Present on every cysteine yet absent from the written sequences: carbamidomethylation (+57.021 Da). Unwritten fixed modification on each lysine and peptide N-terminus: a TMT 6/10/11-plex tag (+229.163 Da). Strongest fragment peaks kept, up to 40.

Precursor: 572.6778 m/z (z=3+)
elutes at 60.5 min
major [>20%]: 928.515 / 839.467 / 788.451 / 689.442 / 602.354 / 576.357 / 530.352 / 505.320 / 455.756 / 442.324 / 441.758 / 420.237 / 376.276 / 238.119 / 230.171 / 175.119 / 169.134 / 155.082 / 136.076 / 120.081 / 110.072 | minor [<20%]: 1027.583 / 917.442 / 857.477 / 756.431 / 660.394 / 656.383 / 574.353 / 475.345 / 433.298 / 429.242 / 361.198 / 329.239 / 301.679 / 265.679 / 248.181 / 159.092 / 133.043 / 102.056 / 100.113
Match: VLCPGTAVLAEK 0.99
Modifications: only the fixed ones; Formula: C71[13C]8H136N16[15N]2O21S; Calculated mass: 1715.0057 Da; Precursor error: +3.4 ppm; Share of listed intensity explained: 55%; Bond coverage: 10 of 11; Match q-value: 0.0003; Neutral mass: 1715.012 Da
Matched peaks: 102.056 -> immonium E, 133.043 -> immonium C(cam), 155.082 -> internal PG, 230.171 -> whole tag, 329.239 -> b1, 376.276 -> y1, 442.324 -> b2, 505.320 -> y2, 576.357 -> y3, 602.354 -> b3, 689.442 -> y4, 756.431 -> b5, 839.467 -> b6-H2O, 857.477 -> b6, 928.515 -> b7, 1027.583 -> b8

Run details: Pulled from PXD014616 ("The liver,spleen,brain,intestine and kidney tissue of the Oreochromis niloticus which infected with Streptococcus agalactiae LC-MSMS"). Sample source (organism): Oreochromis niloticus niloticus. Digestion was done with trypsin. The peptide ions were fragmented by HCD; the mass spectrometer was Q Exactive.